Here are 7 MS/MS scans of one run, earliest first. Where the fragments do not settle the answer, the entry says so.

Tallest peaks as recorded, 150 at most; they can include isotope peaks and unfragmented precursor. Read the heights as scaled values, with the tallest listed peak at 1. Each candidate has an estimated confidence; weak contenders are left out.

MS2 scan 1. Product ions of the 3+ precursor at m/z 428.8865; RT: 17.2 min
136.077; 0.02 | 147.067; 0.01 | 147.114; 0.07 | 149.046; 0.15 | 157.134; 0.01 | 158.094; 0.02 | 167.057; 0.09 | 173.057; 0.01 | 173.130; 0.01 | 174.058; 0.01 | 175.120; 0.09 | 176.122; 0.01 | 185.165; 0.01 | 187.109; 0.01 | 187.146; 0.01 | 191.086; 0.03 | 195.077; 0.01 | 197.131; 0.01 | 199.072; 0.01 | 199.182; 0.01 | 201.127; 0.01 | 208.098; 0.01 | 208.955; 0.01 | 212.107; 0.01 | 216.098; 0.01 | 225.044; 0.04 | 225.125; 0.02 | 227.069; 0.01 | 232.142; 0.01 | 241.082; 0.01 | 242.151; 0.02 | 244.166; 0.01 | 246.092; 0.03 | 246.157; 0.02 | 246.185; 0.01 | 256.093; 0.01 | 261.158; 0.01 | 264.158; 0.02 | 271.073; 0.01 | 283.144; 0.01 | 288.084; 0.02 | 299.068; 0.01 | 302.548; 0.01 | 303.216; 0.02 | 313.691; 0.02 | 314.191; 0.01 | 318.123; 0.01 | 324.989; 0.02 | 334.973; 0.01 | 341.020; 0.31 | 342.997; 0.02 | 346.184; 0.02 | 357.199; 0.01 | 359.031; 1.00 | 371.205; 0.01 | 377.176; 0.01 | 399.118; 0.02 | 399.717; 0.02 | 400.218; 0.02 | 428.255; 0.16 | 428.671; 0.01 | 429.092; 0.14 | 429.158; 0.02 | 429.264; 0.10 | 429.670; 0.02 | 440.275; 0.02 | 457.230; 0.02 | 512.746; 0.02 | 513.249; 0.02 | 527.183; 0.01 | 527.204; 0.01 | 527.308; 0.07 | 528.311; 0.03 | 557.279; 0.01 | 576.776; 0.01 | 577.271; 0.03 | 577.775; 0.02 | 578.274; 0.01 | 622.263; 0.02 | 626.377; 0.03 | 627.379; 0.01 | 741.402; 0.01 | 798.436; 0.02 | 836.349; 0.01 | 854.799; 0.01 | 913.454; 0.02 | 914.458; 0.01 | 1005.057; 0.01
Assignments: y1 (175.120), y2 (303.216), y3 (440.275), y4 (527.308), y4++ (264.158), y5 (626.377), y5++ (313.691), y6 (741.402), y6++ (371.205), y7 (798.436), y7++ (399.717), y8 (913.454), y8++ (457.230), b2 (242.151), y1-NH3 (158.094), y9-H2O++ (512.746), y10-H2O++ (576.776), y10-NH3++ (577.271), b2-NH3 (225.125), y1 13C (176.122), y5++ 13C (314.191), y7++ 13C (400.218), y9-H2O++ 13C (513.249), y4 13C (528.311), y10-NH3++ 13C (577.775), y10-NH3++ 13C2 (578.274), y5 13C (627.379), y8 13C (914.458)
Proposed peptide: LQEDGDVSHKR at M+1 0.99

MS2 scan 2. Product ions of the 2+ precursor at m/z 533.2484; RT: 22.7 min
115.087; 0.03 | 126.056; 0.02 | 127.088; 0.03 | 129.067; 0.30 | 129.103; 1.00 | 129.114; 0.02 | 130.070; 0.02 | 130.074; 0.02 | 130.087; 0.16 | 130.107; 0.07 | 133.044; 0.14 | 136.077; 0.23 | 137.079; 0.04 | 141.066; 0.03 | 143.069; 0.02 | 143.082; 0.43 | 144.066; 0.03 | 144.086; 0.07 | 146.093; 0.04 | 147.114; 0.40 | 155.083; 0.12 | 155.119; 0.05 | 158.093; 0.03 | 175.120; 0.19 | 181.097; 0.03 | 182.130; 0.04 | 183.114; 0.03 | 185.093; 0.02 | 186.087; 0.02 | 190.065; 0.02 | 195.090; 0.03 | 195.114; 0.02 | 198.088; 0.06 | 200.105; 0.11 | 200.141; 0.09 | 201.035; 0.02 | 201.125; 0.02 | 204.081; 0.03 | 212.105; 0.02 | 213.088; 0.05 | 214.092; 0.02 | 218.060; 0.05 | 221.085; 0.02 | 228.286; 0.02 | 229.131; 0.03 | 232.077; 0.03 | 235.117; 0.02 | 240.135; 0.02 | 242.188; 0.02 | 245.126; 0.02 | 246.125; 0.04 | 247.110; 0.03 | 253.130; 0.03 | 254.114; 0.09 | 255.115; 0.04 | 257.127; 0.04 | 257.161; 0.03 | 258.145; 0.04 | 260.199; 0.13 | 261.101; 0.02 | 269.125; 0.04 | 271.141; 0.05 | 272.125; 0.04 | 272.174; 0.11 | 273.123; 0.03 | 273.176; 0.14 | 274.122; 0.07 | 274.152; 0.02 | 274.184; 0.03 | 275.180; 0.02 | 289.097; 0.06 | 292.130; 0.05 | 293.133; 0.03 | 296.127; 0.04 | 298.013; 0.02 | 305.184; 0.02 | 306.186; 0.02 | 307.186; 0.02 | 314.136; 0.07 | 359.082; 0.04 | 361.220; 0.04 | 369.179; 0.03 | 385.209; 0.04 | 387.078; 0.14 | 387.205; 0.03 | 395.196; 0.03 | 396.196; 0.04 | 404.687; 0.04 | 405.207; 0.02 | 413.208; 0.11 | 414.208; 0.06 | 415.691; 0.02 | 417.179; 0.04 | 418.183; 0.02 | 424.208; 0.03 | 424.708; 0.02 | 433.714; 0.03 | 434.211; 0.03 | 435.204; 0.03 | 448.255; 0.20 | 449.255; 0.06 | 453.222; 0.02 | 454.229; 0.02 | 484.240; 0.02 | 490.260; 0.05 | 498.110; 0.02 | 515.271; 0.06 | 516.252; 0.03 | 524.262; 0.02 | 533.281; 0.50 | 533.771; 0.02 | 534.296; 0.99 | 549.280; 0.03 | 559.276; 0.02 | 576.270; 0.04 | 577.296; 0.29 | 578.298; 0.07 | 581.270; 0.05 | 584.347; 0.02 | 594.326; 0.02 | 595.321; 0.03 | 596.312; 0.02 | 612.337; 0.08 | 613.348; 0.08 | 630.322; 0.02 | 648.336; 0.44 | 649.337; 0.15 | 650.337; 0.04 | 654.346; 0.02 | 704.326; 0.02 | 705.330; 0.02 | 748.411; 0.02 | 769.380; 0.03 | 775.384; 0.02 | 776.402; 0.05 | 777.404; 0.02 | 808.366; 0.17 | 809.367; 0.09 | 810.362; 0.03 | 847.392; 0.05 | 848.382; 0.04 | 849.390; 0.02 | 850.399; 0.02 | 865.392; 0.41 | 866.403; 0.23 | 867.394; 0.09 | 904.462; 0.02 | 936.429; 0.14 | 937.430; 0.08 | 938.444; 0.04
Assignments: y1 (175.120), y3 (361.220), y4 (448.255), y5 (577.296), y6 (648.336), y7 (808.366), y7++ (404.687), y8 (865.392), y9 (936.429), b2 (129.067), b3 (200.105), b4 (257.127), y1-NH3 (158.093), y2-NH3 (257.161), y6-H2O (630.322), a4 (229.131), int AGC(+57.02) (289.097), imm. R (129.114), imm. C(cam) (133.044), b2 13C (130.070), y4 13C (449.255), y5 13C (578.298), y6 13C (649.337), y6 13C2 (650.337), y7 13C (809.367), y8 13C (866.403), y9 13C (937.430)
Proposed peptide: GAAGC(+57.02)AESSVR at M+1 0.99

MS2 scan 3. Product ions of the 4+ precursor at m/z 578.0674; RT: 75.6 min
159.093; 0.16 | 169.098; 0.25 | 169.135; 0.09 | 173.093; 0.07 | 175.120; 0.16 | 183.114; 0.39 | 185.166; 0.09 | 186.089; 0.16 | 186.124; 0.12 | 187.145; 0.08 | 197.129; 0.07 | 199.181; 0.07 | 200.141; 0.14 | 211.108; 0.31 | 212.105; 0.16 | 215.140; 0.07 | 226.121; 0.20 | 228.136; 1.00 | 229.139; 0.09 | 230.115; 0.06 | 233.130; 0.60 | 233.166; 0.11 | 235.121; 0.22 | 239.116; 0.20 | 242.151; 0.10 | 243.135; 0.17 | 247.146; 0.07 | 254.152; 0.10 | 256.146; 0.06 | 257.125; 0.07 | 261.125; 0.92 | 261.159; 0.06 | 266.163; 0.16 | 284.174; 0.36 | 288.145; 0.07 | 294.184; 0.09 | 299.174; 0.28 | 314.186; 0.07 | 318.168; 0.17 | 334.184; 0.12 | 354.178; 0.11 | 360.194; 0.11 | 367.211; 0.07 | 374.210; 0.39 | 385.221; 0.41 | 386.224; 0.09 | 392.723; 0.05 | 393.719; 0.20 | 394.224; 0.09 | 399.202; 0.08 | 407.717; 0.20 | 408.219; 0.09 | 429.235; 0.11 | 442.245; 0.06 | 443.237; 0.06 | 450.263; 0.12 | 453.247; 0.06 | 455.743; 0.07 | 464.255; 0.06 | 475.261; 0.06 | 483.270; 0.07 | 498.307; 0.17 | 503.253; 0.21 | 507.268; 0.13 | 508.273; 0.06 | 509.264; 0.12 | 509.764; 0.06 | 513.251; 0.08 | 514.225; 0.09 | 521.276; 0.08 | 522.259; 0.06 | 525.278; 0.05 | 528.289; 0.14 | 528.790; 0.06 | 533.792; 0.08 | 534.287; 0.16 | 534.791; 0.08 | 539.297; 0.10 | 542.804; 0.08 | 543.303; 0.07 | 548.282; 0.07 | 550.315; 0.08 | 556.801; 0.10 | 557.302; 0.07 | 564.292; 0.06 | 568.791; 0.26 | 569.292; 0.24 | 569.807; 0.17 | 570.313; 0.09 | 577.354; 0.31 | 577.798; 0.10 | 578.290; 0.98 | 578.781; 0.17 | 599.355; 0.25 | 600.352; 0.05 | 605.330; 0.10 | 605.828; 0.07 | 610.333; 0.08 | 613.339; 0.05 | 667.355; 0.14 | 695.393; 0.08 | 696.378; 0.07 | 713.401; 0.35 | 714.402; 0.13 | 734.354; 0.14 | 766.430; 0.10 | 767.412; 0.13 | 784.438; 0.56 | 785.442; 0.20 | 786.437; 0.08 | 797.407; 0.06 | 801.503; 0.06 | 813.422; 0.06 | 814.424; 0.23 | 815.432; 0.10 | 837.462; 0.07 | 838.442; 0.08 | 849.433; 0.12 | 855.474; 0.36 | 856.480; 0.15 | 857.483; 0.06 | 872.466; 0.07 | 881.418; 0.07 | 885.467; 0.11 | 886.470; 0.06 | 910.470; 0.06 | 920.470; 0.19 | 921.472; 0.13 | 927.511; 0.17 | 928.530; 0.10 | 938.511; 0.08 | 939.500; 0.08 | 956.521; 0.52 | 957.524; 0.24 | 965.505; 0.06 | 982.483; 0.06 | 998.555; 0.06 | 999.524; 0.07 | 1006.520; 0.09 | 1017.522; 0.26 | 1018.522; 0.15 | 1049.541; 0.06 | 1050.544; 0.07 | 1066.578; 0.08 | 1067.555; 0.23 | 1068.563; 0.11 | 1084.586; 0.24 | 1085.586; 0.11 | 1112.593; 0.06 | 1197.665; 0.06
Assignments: y2 (284.174), y3 (385.221), y4 (498.307), y5 (599.355), y6 (713.401), y7 (784.438), y7++ (392.723), y8 (855.474), y9 (956.521), y10 (1084.586), y11 (1197.665), b2 (228.136), b3 (299.174), b7 (837.462), b8++ (483.270), b9 (1112.593), b9++ (556.801), b10++ (613.339), y2-H2O (266.163), y3-H2O (367.211), y6-H2O (695.393), y6-NH3 (696.378), y7-H2O (766.430), y7-NH3 (767.412), y8-NH3 (838.442), y9-H2O (938.511), y9-NH3 (939.500), y10-H2O (1066.578), y10-NH3 (1067.555), y10-H2O++ (533.792), y10-NH3++ (534.287), b2-NH3 (211.108), b9-NH3++ (548.282), a2 (200.141), int AAN (257.125), int PQQ (354.178), int QQK(+57.02) (442.245), int TITH (453.247), int PQQK(+57.02) (539.297), int PQQK(+57.02)Q (667.355), int PQQK(+57.02)QF (814.424), b2 13C (229.139), y3 13C (386.224), y10-NH3++ 13C (534.791), b9++ 13C (557.302), y6 13C (714.402), y7 13C (785.442), int PQQK(+57.02)QF 13C (815.432), y8 13C (856.480), y8 13C2 (857.483), y9 13C (957.524), y10-NH3 13C (1068.563), y10 13C (1085.586)
Proposed peptide: LNAPQQK(+57.02)QFIQTAANTITHK 0.70 / none of these 0.30

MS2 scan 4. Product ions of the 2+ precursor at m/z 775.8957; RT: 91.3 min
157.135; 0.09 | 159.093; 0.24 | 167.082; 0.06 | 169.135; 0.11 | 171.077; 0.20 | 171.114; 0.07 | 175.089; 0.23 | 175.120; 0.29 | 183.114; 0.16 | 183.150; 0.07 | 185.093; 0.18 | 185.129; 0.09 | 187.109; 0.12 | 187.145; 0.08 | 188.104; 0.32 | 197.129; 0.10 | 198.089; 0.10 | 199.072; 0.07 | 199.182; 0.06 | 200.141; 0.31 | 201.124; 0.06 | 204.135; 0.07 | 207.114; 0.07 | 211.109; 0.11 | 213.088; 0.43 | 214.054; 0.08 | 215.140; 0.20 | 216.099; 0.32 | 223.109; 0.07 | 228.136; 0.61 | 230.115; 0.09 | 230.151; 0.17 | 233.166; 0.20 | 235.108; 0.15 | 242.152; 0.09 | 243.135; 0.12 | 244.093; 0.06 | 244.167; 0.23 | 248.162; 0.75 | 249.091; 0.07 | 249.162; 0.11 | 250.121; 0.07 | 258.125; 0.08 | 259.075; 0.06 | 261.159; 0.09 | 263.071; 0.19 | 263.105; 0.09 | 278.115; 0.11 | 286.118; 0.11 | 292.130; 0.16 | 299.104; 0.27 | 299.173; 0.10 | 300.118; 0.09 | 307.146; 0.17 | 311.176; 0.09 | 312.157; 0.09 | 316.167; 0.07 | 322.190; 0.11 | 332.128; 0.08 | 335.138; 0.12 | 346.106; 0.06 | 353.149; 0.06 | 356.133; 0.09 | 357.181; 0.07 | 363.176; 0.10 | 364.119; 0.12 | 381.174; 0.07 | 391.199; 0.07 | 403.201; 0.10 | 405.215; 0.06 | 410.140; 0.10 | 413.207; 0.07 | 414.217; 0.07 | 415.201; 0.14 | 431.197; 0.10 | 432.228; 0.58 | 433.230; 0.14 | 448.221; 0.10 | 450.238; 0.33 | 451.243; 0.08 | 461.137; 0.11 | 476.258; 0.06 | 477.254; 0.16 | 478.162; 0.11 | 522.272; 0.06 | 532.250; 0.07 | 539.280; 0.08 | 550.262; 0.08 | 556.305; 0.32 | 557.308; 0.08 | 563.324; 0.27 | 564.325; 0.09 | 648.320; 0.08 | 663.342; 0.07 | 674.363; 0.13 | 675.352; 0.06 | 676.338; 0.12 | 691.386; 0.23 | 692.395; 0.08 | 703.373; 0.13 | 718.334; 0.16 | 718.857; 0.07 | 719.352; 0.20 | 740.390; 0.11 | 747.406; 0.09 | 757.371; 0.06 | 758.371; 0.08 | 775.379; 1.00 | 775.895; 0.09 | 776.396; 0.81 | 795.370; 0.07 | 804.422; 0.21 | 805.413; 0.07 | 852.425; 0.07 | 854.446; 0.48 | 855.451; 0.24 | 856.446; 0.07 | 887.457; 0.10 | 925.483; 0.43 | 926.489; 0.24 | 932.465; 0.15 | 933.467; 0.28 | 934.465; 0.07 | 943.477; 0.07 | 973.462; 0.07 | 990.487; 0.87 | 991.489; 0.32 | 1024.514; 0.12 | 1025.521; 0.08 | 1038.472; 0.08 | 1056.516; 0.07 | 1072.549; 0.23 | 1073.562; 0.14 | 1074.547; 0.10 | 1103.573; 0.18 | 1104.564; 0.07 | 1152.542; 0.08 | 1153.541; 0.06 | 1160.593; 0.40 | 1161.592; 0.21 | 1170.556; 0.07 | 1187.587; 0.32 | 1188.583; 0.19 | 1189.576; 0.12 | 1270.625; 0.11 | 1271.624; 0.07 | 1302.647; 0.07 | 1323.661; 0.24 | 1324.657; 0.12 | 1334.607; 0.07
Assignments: y1 (175.120), y2 (322.190), y4 (556.305), y5 (703.373), y6 (804.422), y7 (933.467), y8 (990.487), y9 (1103.573), y10 (1160.593), y11 (1323.661), y12++ (719.352), b2 (228.136), b3 (391.199), b4 (448.221), y4-NH3 (539.280), y8-NH3 (973.462), b2-NH3 (211.109), b4-NH3 (431.197), a2 (200.141), prec++ (775.895), int NYG (335.138), int GLGE (357.181), y4 13C (557.308), y7 13C (934.465), y8 13C (991.489), y10 13C (1161.592), y11 13C (1324.657)
Proposed peptide: LNYGLGETFPHFR 0.75 / none of these 0.25

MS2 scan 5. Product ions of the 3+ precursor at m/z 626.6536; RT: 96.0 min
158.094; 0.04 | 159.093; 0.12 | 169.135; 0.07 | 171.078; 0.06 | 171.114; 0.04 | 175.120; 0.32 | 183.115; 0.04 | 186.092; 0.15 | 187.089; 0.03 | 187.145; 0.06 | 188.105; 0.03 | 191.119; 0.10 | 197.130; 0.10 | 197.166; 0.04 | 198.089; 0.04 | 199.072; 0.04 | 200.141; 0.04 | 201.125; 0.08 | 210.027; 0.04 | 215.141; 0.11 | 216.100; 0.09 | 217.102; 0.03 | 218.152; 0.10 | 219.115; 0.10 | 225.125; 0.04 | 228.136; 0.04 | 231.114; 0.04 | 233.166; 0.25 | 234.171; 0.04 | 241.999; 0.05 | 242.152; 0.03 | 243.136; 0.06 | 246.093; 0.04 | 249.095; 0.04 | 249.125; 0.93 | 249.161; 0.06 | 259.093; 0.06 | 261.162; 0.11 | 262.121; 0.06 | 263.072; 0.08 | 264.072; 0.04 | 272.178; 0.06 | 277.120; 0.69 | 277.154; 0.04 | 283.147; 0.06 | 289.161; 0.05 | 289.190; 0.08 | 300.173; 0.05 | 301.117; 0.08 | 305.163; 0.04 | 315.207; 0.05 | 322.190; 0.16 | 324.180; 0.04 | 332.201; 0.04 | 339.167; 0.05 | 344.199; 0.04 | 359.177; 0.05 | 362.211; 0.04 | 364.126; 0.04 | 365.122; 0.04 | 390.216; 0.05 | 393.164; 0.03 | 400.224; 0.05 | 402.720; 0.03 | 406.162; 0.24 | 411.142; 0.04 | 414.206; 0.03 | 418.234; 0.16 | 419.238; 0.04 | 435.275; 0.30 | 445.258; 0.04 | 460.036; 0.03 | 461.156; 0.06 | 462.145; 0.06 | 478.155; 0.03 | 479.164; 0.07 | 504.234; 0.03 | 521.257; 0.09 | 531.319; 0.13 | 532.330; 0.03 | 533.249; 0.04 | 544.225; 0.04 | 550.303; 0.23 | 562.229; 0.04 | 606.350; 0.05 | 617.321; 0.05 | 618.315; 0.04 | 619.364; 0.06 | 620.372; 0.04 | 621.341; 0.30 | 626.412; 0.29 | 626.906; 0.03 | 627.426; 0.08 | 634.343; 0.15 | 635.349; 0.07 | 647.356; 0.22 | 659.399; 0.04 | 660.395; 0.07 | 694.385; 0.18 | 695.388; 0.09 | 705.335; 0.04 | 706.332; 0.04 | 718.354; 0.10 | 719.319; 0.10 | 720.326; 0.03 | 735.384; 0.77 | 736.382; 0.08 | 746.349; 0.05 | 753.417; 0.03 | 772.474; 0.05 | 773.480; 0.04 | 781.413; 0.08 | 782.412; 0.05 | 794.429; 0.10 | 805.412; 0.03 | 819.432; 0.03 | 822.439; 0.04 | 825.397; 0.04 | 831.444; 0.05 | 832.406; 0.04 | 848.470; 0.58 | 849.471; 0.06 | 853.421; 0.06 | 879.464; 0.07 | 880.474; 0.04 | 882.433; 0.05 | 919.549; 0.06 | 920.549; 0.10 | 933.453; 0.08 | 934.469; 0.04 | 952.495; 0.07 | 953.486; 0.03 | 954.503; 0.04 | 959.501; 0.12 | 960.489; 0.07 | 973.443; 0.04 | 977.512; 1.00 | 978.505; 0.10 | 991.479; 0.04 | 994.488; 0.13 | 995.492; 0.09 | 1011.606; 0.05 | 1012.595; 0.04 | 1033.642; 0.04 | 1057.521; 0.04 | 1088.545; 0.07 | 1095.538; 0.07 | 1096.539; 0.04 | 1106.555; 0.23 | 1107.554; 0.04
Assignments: y2 (218.152), y3 (289.190), y4 (418.234), y5 (531.319), y6 (694.385), y7 (822.439), y8 (879.464), y9 (994.488), y10 (1095.538), b3 (390.216), b4 (521.257), b5 (634.343), b6 (781.413), y2-H2O (200.141), y2-NH3 (201.125), y4-H2O (400.224), y7-NH3 (805.412), y7-H2O++ (402.720), b4-NH3 (504.234), b5-NH3 (617.321), a5 (606.350), a6 (753.417), y4 13C (419.238), b5 13C (635.349), y6 13C (695.388), b6 13C (782.412), y8 13C (880.474), y9 13C (995.492), y10 13C (1096.539)
Proposed peptide: KFNMLFTN(+0.98)GQYIEAAK at M+2 0.90

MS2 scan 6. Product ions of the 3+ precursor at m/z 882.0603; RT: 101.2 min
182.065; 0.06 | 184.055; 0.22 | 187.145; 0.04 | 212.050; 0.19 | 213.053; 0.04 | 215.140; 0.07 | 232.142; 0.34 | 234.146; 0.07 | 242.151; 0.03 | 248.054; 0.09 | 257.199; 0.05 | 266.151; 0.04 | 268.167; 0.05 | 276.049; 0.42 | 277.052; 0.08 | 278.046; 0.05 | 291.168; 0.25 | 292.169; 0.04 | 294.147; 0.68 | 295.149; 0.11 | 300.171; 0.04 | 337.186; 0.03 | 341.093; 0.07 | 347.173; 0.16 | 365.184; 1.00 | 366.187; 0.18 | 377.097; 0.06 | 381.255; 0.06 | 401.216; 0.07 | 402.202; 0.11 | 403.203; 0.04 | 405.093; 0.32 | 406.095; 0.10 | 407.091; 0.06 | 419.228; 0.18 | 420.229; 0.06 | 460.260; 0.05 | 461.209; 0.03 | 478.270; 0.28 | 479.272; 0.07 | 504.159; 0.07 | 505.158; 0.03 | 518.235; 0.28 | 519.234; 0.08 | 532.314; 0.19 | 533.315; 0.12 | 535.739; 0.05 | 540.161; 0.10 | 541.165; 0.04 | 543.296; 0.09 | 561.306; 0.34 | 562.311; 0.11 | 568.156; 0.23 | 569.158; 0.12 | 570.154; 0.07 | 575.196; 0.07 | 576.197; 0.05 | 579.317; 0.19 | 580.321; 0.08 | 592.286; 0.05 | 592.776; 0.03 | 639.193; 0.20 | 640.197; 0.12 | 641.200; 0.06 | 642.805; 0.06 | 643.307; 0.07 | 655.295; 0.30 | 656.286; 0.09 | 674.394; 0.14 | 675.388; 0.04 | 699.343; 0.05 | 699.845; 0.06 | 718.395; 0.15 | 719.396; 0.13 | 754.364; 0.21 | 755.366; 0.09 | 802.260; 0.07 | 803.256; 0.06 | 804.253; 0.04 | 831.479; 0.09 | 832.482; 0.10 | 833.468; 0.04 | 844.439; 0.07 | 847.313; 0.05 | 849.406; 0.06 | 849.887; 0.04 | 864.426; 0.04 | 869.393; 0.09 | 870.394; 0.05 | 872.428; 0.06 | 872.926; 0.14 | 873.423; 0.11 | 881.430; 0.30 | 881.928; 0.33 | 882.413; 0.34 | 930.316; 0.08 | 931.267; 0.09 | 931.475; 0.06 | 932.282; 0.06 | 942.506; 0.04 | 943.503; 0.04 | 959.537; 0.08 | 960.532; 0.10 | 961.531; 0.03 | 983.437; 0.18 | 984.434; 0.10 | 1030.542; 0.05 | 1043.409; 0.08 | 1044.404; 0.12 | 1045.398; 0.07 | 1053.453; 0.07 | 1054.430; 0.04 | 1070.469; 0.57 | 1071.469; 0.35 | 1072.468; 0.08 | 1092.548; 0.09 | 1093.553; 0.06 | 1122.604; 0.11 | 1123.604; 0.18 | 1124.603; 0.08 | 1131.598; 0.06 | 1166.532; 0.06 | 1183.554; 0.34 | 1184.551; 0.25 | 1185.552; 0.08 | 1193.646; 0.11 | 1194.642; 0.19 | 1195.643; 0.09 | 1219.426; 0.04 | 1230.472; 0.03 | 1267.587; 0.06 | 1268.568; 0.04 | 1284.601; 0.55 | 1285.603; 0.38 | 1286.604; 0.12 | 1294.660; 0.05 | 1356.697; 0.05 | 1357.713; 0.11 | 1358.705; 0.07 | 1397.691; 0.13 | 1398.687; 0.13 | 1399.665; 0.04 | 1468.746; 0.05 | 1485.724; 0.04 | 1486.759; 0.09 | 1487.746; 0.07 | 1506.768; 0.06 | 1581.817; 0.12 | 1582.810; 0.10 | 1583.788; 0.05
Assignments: y7 (844.439), y8 (931.475), y9 (1030.542), y10 (1131.598), y11 (1294.660), b8 (847.313), b11-H2O (1219.426)
Proposed peptide: M(+15.99)ETD(-18.01)VTGDC(+57.02)ETLYTVSPVASEWR 0.10 / M(+15.99)ETDVTGD(-18.01)C(+57.02)ETLYTVSPVASEWR 0.10 / M(+15.99)ETDVT(-18.01)GDC(+57.02)ETLYTVSPVASEWR 0.05 / M(+15.99)ET(-18.01)DVTGDC(+57.02)ETLYTVSPVASEWR 0.05 / none of these 0.70
The doubt is over which residue is modified.

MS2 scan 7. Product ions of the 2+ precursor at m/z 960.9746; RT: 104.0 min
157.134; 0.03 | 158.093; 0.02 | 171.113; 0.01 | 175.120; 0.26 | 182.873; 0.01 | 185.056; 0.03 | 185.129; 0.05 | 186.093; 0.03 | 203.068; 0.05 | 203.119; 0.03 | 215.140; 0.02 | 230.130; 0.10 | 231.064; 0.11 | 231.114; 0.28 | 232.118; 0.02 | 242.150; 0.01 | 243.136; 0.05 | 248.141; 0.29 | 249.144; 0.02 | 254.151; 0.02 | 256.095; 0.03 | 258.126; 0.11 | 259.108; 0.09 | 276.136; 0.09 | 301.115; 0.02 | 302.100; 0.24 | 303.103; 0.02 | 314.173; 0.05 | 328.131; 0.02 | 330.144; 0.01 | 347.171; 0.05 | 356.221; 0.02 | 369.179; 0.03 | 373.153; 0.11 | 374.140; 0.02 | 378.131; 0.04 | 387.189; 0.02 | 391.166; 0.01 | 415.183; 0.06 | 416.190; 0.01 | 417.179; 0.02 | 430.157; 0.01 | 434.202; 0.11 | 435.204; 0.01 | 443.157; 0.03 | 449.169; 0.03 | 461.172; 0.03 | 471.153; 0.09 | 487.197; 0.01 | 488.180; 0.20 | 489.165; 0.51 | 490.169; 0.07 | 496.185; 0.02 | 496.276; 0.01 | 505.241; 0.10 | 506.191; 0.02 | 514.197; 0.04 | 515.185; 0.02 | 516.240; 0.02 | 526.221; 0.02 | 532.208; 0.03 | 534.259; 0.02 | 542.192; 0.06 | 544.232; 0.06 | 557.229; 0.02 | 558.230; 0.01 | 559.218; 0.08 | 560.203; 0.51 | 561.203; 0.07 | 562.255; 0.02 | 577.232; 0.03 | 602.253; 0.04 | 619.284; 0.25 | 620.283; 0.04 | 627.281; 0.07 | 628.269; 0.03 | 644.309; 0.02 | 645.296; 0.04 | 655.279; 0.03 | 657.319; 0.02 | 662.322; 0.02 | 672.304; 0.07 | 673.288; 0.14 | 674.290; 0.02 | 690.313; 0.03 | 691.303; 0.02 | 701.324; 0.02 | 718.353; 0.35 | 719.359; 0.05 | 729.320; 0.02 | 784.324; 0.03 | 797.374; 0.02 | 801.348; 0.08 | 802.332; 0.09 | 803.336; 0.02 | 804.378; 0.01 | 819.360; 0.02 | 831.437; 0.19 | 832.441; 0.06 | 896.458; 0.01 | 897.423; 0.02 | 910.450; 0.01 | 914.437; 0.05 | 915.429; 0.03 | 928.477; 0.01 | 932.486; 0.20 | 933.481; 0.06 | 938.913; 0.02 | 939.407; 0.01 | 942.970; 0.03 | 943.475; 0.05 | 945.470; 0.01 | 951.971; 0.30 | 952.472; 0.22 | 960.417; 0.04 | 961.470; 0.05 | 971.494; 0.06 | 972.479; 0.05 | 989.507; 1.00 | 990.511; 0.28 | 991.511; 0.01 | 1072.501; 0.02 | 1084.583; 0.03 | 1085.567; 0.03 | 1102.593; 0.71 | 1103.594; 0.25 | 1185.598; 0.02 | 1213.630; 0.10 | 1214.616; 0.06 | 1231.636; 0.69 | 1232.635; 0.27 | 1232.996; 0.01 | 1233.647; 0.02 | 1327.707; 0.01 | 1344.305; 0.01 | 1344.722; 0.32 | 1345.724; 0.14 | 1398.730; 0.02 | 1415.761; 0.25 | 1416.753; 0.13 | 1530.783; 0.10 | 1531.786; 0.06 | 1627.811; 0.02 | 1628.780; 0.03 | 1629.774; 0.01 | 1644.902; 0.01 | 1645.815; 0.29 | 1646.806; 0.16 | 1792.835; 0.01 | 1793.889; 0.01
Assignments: y1 (175.120), y3 (347.171), y4 (434.202), y5 (505.241), y6 (619.284), y7 (718.353), y8 (831.437), y9 (932.486), y10 (989.507), y11 (1102.593), y12 (1231.636), y13 (1344.722), y14 (1415.761), y15 (1530.783), y16 (1645.815), b2 (276.136), b3 (391.166), b4 (506.191), b5 (577.232), b6 (690.313), b7 (819.360), y1-NH3 (158.093), y3-NH3 (330.144), y4-H2O (416.190), y4-NH3 (417.179), y6-NH3 (602.253), y7-NH3 (701.324), y10-H2O (971.494), y10-NH3 (972.479), y11-H2O (1084.583), y11-NH3 (1085.567), y12-H2O (1213.630), y12-NH3 (1214.616), y14-NH3 (1398.730), y16-H2O (1627.811), y16-NH3 (1628.780), b2-H2O (258.126), b2-NH3 (259.108), b3-H2O (373.153), b3-NH3 (374.140), b4-H2O (488.180), b4-NH3 (489.165), b5-H2O (559.218), b5-NH3 (560.203), b6-H2O (672.304), b6-NH3 (673.288), b7-H2O (801.348), b7-NH3 (802.332), b8-H2O (914.437), b10-H2O (1072.501), b11-H2O (1185.598), a2 (248.141), a6 (662.322), prec-H2O++ (951.971), int AL-CO (157.134), int LG (171.113), int AL (185.129), int N(+0.98)D-CO (203.068), int TI (215.140), int N(+0.98)D (231.064), int LE (243.136), int N(+0.98)DA (302.100), int ALE (314.173), int LEL (356.221), int FN(+0.98)D (378.131), int N(+0.98)DAL (415.183), int FN(+0.98)DA (449.169), a2 13C (249.144), int N(+0.98)DA 13C (303.103), y4 13C (435.204), b4-NH3 13C (490.169), b5-NH3 13C (561.203), y6 13C (620.283), b6-NH3 13C (674.290), y7 13C (719.359), b7-NH3 13C (803.336), y8 13C (832.441), prec-H2O++ 13C (952.472), y10 13C (990.511), y10 13C2 (991.511), y11 13C (1103.594), y12 13C (1232.635), y12 13C2 (1233.647), y13 13C (1345.724), y14 13C (1416.753), y15 13C (1531.786), y16-NH3 13C (1629.774), y16 13C (1646.806)
Proposed peptide: QFN(+0.98)DALELGTIVNASGDR 0.99

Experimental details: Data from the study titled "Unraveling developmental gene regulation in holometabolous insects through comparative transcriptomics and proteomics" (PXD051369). Sample source (organism): Bombyx mori. Cryo-milled whole animals lysed in LDS/DTT, short NuPAGE gel run, in-gel trypsin digestion, C18 StageTips; 50 cm C18 nanoLC, Orbitrap Exploris 480, positive mode, top-20 DDA; MaxQuant LFQ. Conditions of this sample: material: whole animal; time: egg, freshly laid (white); stage: egg. Cleaved with trypsin. Recorded with HCD fragmentation (instrument: Orbitrap Exploris 480).